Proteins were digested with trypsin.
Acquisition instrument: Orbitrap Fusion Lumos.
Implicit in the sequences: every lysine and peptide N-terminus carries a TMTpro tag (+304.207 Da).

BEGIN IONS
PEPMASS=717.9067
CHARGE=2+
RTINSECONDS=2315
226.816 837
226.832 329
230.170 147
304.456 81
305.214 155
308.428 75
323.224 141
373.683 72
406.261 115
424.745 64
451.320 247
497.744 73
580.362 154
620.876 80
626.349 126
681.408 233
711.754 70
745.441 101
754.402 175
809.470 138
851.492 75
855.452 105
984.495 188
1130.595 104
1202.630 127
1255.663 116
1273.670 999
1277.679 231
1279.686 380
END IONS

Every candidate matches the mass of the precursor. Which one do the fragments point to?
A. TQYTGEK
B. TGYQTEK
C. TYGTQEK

B, sequence TGYQTEK.

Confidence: very high, 99%
Fragment ions:
| m/z | ion |
|---|---|
| 305.21 | cleaved tag |
| 406.26 | b_1 |
| 451.32 | y_1 |
| 580.36 | y_2 |
| 626.35 | b_3 |
| 681.41 | y_3 |
| 754.40 | b_4 |
| 809.47 | y_4 |
| 855.45 | b_5 |
| 984.50 | b_6 |